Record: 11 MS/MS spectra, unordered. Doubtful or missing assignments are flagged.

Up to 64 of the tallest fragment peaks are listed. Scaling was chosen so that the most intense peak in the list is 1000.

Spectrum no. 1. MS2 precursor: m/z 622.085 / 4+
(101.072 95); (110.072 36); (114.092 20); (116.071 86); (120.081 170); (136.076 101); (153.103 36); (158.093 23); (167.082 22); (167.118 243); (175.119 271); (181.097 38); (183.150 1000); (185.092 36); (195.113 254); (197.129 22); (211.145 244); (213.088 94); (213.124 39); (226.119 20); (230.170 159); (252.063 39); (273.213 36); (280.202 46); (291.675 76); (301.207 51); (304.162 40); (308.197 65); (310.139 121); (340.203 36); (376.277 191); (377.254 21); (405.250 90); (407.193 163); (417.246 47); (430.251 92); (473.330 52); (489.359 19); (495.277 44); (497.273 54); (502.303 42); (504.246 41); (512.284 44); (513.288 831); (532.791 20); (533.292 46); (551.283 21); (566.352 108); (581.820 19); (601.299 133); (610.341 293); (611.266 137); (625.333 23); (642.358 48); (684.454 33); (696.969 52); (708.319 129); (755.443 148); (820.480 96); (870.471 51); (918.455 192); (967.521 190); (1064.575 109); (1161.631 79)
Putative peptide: (tmt)-AET(ph)PPLPIPPPPPDIQPLER selected as M+2
Confidence in the match: 0.99
Modified residues: a TMT 6/10/11-plex tag on the N-terminus and phosphorylation on T3
Monoisotopic mass: 2482.3076 Da
Observed mass: 2484.311 Da (M+2 peak)
Order taken from the database: P5-L6, P7-P10, Q16-P17
Peaks accounted for: 183.150 -> internal PL-CO, 513.288 -> b3-H3PO4, 610.341 -> b4-H3PO4, 175.119 -> y1, 195.113 -> internal PP, 211.145 -> internal PL, 167.118 -> internal PP-CO, 918.455 -> b6, 967.521 -> y8, 407.193 -> internal PPPD, 230.170 -> tag ion, 755.443 -> y6, 611.266 -> b3, 601.299 -> internal PPPPPD, 708.319 -> b4, 310.139 -> internal PPD, 1064.575 -> y9, 820.480 -> b6-H3PO4, 101.072 -> immonium Q, 213.088 -> internal PD, 430.251 -> b2, 405.250 -> internal PPLP, 1161.631 -> y10, 308.197 -> internal PPL, 497.273 -> y4-NH3, 870.471 -> y7, 301.207 -> b1, 642.358 -> y5, 417.246 -> y3, 533.292 -> y9++ iso1, 502.303 -> internal PIPPP, 504.246 -> internal PPPPD, 304.162 -> y2, 185.092 -> internal PD-CO, 273.213 -> a1, 158.093 -> y1-NH3, 625.333 -> y5-NH3, 551.283 -> internal PPDIQ, 226.119 -> internal QP, 532.791 -> y9++

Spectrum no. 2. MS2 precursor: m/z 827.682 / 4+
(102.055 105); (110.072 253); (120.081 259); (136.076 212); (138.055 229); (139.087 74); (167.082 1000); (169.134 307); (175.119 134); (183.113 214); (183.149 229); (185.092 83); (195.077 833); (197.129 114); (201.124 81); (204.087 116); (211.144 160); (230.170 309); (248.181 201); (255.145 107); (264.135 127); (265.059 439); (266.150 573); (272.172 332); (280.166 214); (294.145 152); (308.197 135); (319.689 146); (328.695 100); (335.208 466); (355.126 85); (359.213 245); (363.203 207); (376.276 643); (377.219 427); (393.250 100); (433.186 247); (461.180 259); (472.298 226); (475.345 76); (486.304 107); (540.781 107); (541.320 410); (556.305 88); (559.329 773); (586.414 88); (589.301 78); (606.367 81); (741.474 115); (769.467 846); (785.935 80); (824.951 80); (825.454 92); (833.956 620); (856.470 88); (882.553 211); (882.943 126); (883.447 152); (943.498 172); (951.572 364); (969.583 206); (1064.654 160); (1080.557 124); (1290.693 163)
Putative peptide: unassigned
Observed mass: 3306.699 Da

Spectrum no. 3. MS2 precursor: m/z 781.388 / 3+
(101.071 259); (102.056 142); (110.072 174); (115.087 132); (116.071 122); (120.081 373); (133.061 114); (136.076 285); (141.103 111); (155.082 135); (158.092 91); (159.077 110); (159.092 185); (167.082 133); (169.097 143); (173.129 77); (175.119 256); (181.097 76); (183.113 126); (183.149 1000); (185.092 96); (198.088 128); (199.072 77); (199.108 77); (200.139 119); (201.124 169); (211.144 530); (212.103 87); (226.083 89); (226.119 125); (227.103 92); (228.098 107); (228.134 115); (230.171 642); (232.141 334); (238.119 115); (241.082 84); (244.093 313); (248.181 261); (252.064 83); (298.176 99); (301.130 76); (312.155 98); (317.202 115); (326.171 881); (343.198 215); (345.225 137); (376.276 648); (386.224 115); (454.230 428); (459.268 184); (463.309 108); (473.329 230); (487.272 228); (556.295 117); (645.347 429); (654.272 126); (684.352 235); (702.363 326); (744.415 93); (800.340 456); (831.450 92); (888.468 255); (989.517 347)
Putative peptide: unknown
Observed mass: 2341.142 Da

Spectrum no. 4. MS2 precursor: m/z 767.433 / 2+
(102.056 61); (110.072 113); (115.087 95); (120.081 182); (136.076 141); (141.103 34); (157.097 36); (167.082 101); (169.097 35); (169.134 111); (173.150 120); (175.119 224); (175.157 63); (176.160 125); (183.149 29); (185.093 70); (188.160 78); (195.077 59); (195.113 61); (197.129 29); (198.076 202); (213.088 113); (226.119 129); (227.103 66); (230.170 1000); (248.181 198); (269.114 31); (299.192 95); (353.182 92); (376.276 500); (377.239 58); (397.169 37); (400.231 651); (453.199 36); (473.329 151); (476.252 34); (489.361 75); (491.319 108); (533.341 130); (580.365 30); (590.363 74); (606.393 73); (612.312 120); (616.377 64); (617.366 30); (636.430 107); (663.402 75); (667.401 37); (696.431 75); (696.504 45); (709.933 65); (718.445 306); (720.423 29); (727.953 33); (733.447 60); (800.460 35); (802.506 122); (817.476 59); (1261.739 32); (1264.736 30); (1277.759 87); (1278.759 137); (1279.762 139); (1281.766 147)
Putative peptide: (tmt)-FRTPS(ph)FLK(tmt)
Confidence in the match: 0.85
Runners-up: (tmt)-FRT(ph)PSFLK(tmt) [0.10]
Too few site-determining ions to place the modification firmly.
Modified residues: a TMT 6/10/11-plex tag on the N-terminus, phosphorylation on S5 and a TMT 6/10/11-plex tag on K8
Monoisotopic mass: 1532.8522 Da
Observed mass: 1532.851 Da
Order taken from the database: T3-S5
Peaks accounted for, taking the likeliest candidate: 230.170 -> tag ion, 376.276 -> y1, 718.445 -> precursor-H3PO4++, 120.081 -> immonium F, 533.341 -> b2, 802.506 -> y5-H3PO4, 636.430 -> y3, 489.361 -> y2, 606.393 -> a3, 616.377 -> b3-H2O, 377.239 -> b1, 800.460 -> b5-H3PO4, 617.366 -> b3-NH3

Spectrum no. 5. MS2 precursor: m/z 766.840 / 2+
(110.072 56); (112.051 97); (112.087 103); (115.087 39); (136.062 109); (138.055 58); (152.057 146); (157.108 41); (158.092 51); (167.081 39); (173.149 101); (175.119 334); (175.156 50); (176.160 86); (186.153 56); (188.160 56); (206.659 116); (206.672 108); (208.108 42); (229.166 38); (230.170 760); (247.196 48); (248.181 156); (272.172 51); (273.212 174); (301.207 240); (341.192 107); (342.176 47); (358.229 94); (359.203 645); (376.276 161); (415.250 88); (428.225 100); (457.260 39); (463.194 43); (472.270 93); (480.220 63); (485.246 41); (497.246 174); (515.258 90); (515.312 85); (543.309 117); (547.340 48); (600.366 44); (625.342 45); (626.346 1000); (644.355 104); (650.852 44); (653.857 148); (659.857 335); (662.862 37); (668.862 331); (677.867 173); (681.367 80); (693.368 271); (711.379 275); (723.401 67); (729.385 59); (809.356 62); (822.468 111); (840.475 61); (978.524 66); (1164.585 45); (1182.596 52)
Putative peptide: (tmt)-AGGGAT(ph)PVSS(ph)PSR
Confidence in the match: 0.98
Modified residues: a TMT 6/10/11-plex tag on the N-terminus, phosphorylation on T6 and phosphorylation on S10
Monoisotopic mass: 1531.6636 Da
Observed mass: 1531.665 Da
Order taken from the database: P7-S10, P11-S12
Peaks accounted for: 626.346 -> b6-H3PO4, 230.170 -> tag ion, 359.203 -> y3, 175.119 -> y1, 711.379 -> y7-H3PO4, 301.207 -> b1, 273.212 -> a1, 543.309 -> b5, 822.468 -> b8-H3PO4, 341.192 -> y3-H2O, 112.087 -> immonium R-NH3, 428.225 -> y4-H3PO4, 358.229 -> b2, 472.270 -> b4, 515.258 -> y5-H3PO4, 415.250 -> b3, 515.312 -> a5, 723.401 -> b7-H3PO4, 809.356 -> y7, 158.092 -> y1-NH3, 342.176 -> y3-NH3, 157.108 -> y1-H2O

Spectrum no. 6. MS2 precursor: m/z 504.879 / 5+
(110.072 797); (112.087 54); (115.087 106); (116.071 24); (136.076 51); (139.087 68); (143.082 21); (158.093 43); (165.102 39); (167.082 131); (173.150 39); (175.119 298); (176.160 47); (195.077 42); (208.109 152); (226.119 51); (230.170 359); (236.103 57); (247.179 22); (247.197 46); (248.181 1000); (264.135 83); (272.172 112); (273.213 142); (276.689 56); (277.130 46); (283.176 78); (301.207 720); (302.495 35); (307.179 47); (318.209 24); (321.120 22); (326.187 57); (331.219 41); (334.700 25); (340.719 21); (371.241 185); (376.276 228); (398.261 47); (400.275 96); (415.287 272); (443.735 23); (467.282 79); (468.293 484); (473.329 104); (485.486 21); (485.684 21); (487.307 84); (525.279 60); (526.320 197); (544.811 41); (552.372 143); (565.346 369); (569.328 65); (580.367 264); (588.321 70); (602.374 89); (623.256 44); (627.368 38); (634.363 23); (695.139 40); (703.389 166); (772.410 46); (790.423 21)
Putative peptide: unidentified
Observed mass: 2519.359 Da

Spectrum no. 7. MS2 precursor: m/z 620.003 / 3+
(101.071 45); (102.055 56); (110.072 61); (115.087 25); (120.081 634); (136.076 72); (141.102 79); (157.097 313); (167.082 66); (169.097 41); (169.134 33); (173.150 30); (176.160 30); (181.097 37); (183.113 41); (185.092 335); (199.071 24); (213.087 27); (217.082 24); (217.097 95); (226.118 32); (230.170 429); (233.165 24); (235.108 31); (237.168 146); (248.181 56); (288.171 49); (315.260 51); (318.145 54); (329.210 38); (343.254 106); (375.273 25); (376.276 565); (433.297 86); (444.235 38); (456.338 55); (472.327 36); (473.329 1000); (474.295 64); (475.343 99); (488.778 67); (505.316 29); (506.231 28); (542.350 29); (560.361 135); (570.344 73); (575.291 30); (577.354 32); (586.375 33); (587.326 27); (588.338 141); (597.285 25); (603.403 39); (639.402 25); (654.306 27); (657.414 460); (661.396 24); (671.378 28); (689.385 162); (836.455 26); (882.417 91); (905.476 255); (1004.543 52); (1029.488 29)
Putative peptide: (tmt)-IMNTFS(ph)VVPSPK(tmt)
Confidence in the match: 0.99
Modified residues: a TMT 6/10/11-plex tag on the N-terminus, phosphorylation on S6 and a TMT 6/10/11-plex tag on K12
Monoisotopic mass: 1856.9877 Da
Observed mass: 1856.987 Da
Order taken from the database: S6-V8
Peaks accounted for: 473.329 -> y2, 120.081 -> immonium F, 376.276 -> y1, 657.414 -> y4, 230.170 -> tag ion, 185.092 -> internal PS, 157.097 -> internal PS-CO, 905.476 -> b6-H3PO4, 689.385 -> b4, 237.168 -> y2++, 588.338 -> b3, 560.361 -> y3, 343.254 -> b1, 167.082 -> internal PS-H2O, 474.295 -> b2, 1004.543 -> b7-H3PO4, 315.260 -> a1, 329.210 -> y4++, 542.350 -> y3-H2O, 671.378 -> b4-H2O, 836.455 -> b5, 639.402 -> y4-H2O, 661.396 -> a4

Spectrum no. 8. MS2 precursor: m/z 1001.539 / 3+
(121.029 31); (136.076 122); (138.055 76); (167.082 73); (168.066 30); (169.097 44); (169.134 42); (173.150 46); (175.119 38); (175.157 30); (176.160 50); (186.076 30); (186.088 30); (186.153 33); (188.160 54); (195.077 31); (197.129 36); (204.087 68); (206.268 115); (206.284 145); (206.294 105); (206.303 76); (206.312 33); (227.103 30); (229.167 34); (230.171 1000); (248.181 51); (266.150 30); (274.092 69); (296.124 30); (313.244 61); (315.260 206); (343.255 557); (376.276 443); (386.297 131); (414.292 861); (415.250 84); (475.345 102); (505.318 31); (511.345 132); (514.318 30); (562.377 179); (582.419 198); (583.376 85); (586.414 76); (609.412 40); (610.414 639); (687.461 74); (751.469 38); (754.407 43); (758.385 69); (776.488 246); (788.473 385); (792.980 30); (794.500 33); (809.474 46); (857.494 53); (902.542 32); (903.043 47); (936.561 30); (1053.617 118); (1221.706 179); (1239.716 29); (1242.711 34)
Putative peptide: none found
Observed mass: 3001.595 Da

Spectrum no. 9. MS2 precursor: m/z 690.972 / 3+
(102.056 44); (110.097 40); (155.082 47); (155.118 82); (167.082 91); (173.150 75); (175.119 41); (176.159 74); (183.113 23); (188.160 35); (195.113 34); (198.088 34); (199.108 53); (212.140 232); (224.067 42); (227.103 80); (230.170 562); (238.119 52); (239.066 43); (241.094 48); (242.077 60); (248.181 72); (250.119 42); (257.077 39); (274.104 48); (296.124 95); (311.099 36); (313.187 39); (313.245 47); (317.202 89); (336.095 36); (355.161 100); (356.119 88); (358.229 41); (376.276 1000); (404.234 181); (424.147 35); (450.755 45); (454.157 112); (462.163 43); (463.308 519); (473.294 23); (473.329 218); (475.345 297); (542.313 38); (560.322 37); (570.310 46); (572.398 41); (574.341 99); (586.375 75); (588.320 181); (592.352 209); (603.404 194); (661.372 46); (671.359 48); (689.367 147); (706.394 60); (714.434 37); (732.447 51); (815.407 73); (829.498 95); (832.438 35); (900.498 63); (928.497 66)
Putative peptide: (tmt)-SSPSTGS(ph)LDS(ph)GNESK(tmt)
Confidence in the match: 0.95
Modified residues: a TMT 6/10/11-plex tag on the N-terminus, phosphorylation on S7, phosphorylation on S10 and a TMT 6/10/11-plex tag on K15
Monoisotopic mass: 2069.8961 Da
Observed mass: 2069.894 Da
Order taken from the database: P3-S4, G6-G11
Peaks accounted for: 376.276 -> y1, 230.170 -> tag ion, 463.308 -> y2, 592.352 -> y3, 404.234 -> b2, 588.320 -> b4, 689.367 -> b5, 574.341 -> y3-H2O, 317.202 -> b1, 815.407 -> b7-H3PO4, 928.497 -> b8-H3PO4, 706.394 -> y4, 671.359 -> b5-H2O, 661.372 -> a5, 570.310 -> b4-H2O, 102.056 -> immonium E, 560.322 -> a4, 832.438 -> y6-H3PO4, 473.294 -> a3

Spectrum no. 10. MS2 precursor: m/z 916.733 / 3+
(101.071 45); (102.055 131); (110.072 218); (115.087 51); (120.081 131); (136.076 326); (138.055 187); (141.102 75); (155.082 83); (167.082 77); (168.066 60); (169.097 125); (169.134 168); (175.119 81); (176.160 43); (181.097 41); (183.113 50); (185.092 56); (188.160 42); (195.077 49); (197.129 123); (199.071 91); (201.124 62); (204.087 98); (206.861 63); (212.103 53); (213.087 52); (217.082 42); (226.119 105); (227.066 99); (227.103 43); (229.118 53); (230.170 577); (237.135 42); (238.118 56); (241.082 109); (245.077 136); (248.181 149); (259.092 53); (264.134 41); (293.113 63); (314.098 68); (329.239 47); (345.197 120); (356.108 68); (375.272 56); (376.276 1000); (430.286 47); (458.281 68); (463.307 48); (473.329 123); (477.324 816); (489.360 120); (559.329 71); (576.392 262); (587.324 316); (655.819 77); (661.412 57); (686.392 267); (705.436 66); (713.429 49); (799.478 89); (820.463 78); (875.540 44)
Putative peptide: no peptide assigned
Observed mass: 2747.177 Da

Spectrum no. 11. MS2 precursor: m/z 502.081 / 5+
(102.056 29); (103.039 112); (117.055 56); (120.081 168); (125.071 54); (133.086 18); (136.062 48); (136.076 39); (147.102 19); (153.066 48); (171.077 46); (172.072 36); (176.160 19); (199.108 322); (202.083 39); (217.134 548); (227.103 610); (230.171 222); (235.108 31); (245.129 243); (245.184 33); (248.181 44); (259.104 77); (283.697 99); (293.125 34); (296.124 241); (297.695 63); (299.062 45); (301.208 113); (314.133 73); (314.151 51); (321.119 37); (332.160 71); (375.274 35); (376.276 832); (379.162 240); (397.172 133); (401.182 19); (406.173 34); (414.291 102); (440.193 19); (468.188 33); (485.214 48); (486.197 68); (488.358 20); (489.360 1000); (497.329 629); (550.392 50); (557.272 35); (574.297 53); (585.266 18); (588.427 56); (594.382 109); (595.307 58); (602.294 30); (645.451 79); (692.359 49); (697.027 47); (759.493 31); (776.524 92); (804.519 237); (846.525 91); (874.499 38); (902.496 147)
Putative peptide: (tmt)-AIT(ph)PPLPESTVPFSNGVLK(tmt) selected as M+1
Confidence in the match: 0.99
Modified residues: a TMT 6/10/11-plex tag on the N-terminus, phosphorylation on T3 and a TMT 6/10/11-plex tag on K19
Monoisotopic mass: 2504.3697 Da
Observed mass: 2505.369 Da (M+1 peak)
Order taken from the database: P5-L6, P7-F13
Peaks accounted for: 489.360 -> y2, 376.276 -> y1, 497.329 -> b3-H3PO4, 227.103 -> internal PE, 217.134 -> internal PF-CO, 199.108 -> internal PE-CO, 245.129 -> internal PF, 296.124 -> internal PES-H2O, 804.519 -> b6-H3PO4, 230.171 -> tag ion, 120.081 -> immonium F, 902.496 -> b6, 301.208 -> b1, 594.382 -> b4-H3PO4, 414.291 -> b2, 846.525 -> y6, 645.451 -> y4, 259.104 -> internal SNG, 314.133 -> internal PES, 332.160 -> internal PFS, 595.307 -> b3, 588.427 -> y3, 314.151 -> internal PFS-H2O, 692.359 -> b4, 202.083 -> internal SN, 874.499 -> a6, 172.072 -> internal NG, 406.173 -> internal FSNG, 245.184 -> y2++, 235.108 -> internal FS, 759.493 -> y5, 602.294 -> internal PFSNGV, 102.056 -> immonium E

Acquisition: The biological material was derived from Homo sapiens. The data come from Q Exactive.